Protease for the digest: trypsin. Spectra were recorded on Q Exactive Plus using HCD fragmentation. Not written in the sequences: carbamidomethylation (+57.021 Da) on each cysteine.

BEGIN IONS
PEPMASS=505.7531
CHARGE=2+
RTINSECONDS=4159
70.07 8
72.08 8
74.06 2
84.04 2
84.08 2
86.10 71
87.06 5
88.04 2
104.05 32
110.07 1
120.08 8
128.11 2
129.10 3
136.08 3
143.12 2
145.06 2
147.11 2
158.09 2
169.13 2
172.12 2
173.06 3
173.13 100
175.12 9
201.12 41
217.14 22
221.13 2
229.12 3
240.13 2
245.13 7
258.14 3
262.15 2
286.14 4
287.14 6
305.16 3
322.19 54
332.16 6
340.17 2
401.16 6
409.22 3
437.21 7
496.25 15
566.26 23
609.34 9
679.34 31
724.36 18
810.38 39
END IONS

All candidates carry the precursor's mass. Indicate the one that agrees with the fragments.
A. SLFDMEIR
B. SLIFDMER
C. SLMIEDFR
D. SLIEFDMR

C. Matching the b and y ions to the spectrum gives 4 for A, 3 for B, 9 for C and 3 for D.

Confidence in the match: 0.99
Peak annotations:
- 175.12: y1
- 322.19: y2
- 437.21: y3
- 566.26: y4
- 679.34: y5
- 340.17: y5^2+
- 810.38: y6
- 201.12: b2
- 332.16: b3
- 158.09: y1-17
- 305.16: y2-17
- 173.13: a2
- 217.14: internal-LM-28
- 245.13: internal-LM
- 84.04: imm(E-18)
- 86.10: imm(L/I)
- 88.04: imm(D)
- 104.05: imm(M)
- 120.08: imm(F)